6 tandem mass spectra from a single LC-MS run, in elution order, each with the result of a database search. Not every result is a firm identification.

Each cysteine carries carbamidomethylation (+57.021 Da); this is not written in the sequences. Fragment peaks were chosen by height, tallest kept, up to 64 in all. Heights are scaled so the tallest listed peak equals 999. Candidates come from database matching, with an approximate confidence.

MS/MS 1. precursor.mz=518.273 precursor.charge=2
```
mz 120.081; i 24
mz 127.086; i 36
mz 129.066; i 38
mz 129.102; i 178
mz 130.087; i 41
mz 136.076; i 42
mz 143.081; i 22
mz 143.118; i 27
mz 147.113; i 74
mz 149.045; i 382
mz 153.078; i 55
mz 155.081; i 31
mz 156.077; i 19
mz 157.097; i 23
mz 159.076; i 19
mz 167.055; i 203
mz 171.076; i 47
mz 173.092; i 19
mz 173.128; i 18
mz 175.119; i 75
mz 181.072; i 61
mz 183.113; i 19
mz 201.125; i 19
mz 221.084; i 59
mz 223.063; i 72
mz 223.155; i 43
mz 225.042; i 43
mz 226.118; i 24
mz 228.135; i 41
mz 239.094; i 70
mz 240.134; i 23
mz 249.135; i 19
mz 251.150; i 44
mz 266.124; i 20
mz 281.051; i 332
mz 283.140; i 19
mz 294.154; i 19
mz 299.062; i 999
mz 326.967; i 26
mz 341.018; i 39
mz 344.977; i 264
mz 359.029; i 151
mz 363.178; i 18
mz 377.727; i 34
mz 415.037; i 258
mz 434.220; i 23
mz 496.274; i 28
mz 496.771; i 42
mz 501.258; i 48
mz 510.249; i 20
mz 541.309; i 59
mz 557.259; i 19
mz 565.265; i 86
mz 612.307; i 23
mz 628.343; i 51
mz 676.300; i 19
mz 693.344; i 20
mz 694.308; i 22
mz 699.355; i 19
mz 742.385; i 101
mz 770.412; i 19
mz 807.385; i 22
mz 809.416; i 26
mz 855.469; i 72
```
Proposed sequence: none found

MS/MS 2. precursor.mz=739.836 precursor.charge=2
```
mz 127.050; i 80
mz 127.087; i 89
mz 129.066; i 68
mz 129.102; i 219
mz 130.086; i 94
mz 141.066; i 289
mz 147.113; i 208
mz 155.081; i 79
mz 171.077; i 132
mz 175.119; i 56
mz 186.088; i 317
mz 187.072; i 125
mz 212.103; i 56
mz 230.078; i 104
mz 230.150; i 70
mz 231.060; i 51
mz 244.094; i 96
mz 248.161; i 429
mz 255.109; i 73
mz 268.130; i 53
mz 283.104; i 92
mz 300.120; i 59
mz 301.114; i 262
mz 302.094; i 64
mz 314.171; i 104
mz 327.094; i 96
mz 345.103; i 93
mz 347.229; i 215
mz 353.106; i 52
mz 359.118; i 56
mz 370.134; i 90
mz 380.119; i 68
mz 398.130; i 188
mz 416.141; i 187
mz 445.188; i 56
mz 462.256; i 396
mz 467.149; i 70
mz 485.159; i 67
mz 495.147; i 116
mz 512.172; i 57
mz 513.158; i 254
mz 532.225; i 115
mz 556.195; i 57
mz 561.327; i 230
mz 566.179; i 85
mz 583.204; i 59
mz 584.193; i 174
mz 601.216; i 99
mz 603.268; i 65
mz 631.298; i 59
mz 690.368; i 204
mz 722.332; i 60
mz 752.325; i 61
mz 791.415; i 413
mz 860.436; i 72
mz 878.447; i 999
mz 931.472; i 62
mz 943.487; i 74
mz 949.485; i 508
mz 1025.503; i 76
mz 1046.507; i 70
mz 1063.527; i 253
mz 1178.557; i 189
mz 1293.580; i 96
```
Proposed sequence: GGADDNGSTEIDVTK
How sure: 0.98
Molecular formula: C58H95N17O28; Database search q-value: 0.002
Fragment ions: [(147.113, "y1"), (248.161, "y2"), (347.229, "y3"), (462.256, "y4"), (949.485, "y9"), (1063.527, "y10"), (1178.557, "y11"), (1293.580, "y12"), (186.088, "b3"), (301.114, "b4"), (416.141, "b5"), (129.102, "y1-H2O"), (130.086, "y1-NH3"), (230.150, "y2-H2O"), (931.472, "y9-H2O"), (1046.507, "y10-NH3"), (283.104, "b4-H2O"), (398.130, "b5-H2O"), (512.172, "b6-H2O"), (513.158, "b6-NH3"), (129.066, "int GA"), (187.072, "int AD"), (230.078, "int DN"), (231.060, "int DD"), (244.094, "int GAD"), (345.103, "int DDN"), (359.118, "int GADD")]

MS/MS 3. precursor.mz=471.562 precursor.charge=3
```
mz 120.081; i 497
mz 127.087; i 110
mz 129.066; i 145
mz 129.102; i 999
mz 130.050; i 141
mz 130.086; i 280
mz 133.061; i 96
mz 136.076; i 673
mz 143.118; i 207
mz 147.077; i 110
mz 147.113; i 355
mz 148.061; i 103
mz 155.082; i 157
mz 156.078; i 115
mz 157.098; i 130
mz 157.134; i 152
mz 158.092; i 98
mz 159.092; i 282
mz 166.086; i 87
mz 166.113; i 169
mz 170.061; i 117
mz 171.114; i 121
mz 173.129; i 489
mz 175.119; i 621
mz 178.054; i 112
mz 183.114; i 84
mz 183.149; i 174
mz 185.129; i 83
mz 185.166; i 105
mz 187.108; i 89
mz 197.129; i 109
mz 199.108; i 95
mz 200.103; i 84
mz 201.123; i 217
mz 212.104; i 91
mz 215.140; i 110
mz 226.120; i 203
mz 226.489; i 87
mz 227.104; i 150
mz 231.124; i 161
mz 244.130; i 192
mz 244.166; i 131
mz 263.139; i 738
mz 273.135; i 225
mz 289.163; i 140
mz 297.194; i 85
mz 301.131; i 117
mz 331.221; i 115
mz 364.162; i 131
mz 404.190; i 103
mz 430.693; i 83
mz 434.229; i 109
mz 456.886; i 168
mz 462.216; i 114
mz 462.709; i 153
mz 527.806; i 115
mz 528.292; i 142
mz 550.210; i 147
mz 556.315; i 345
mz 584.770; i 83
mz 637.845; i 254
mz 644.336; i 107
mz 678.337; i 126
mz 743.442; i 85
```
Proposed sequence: no reliable match

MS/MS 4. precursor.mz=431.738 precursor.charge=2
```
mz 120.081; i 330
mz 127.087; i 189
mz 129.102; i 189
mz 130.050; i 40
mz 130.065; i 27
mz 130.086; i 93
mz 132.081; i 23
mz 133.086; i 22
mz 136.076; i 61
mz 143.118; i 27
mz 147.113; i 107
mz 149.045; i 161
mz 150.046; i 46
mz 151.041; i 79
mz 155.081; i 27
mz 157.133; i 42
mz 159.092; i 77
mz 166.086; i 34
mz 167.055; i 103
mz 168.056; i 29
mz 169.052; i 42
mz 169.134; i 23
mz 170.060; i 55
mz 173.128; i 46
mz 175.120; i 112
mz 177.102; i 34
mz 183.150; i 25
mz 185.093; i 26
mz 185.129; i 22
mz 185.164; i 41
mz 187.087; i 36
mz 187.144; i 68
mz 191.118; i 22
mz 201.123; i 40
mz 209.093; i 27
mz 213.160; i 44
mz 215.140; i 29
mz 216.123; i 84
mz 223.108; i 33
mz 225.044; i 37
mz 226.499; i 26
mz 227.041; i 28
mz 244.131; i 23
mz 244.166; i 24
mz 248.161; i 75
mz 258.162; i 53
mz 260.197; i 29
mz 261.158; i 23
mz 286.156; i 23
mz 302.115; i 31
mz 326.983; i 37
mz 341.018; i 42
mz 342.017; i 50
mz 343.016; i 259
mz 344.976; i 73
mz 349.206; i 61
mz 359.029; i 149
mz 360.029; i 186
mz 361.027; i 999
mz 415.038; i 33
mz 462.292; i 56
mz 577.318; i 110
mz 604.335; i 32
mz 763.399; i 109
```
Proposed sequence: VWDLTTK
How sure: 0.95
Molecular formula: C40H63N9O12; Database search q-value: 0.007
Fragment ions: [(147.113, "y1"), (248.161, "y2"), (349.206, "y3"), (462.292, "y4"), (577.318, "y5"), (763.399, "y6"), (286.156, "b2"), (129.102, "y1-H2O"), (130.086, "y1-NH3"), (258.162, "a2"), (159.092, "imm(W)")]

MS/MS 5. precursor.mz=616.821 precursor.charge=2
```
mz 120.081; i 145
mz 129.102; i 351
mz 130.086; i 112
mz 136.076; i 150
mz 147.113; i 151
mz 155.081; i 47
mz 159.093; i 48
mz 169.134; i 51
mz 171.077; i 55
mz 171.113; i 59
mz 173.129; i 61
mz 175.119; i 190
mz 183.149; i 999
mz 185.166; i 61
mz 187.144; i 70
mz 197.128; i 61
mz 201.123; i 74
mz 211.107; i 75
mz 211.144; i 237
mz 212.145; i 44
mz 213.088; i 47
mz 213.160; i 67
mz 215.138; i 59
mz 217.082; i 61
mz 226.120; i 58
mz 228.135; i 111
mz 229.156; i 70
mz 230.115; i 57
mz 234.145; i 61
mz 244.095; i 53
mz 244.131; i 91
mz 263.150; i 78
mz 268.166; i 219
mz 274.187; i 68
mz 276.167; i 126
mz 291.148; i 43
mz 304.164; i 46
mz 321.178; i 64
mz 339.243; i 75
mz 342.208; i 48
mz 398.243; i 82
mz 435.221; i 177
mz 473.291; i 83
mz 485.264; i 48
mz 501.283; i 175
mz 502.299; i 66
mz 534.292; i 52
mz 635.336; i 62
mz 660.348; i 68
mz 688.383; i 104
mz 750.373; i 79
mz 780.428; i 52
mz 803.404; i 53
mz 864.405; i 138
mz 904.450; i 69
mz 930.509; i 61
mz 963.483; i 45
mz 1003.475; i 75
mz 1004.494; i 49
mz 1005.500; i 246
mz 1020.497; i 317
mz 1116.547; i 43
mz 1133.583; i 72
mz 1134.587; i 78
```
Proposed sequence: VQTTDWVEVR
How sure: 0.98
Molecular formula: C54H85N15O18; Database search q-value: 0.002
Fragment ions: [(175.119, "y1"), (274.187, "y2"), (502.299, "y4"), (688.383, "y5"), (803.404, "y6"), (904.450, "y7"), (1005.500, "y8"), (228.135, "b2"), (211.107, "b2-NH3"), (159.093, "imm(W)")]

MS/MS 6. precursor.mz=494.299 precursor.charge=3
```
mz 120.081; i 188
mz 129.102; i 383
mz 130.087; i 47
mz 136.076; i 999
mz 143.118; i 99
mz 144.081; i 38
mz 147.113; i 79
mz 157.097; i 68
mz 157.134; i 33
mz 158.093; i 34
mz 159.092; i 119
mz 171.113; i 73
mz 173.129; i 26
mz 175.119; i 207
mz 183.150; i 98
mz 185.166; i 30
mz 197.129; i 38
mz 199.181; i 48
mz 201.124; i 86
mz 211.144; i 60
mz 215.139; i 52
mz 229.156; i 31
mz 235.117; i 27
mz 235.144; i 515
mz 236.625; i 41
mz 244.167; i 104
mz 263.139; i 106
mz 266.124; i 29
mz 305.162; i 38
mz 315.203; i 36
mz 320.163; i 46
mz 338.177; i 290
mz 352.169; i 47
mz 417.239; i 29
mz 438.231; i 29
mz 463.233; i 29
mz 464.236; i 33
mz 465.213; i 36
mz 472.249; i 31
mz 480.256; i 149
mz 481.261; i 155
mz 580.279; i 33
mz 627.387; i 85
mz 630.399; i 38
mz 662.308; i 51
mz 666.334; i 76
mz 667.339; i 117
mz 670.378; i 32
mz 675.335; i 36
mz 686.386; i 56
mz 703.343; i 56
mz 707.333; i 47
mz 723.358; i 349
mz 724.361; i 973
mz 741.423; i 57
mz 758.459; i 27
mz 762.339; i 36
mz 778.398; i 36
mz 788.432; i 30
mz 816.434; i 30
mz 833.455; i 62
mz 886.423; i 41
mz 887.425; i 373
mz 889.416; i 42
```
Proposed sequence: IKDEIAALGGVVAPK
How sure: 0.55
Alternatives: something unlisted [0.45]
Fragment ions: [(147.113, "y1"), (244.167, "y2"), (315.203, "y3"), (627.387, "y7"), (670.378, "b6"), (741.423, "b7"), (129.102, "y1-H2O"), (130.087, "y1-NH3"), (235.117, "b4-NH3^2+")]

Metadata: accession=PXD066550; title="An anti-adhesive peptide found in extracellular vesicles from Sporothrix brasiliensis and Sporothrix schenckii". The sample comes from Sporothrix sp. The proteins underwent trypsin digestion. Instrument: Orbitrap Exploris 480, HCD.